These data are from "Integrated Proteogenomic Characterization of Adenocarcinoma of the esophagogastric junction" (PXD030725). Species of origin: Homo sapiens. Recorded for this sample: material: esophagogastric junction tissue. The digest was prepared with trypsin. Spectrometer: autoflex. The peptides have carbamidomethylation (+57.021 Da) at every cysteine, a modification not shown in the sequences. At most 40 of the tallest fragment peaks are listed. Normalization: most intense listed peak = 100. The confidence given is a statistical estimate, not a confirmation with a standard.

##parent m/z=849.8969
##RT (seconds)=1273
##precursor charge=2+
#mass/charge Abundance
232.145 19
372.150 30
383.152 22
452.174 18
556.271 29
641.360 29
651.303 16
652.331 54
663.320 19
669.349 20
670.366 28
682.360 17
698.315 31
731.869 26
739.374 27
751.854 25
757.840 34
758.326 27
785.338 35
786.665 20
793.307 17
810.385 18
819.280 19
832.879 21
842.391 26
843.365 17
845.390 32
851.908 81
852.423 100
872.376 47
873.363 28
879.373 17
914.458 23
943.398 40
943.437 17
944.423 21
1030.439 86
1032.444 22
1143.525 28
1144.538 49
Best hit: IANEQISASSTYSDGR, firm
Modified residues: none
Elemental formula: C69H111N21O29
Calculated mass: 1697.7857 Da
Precursor mass error: -3.8 ppm
Intensity explained: 44%
Source protein: Neuropilin-2 (NRP2, O60462)
Species: Homo sapiens
Observed mass: 1697.779 Da
Peak identities:
ion	m/z
y2+	232.145
int. NEQ	372.150
b5+	556.271
a6+	641.360
b6-NH3+	652.331
b6+	669.349
y6+	698.315
b7-NH3+	739.374
y14++	757.840
y7+	785.338
b8-NH3+	810.385
y8+	872.376
b9+	914.458
y9+	943.398
y10+	1030.439
y11+	1143.525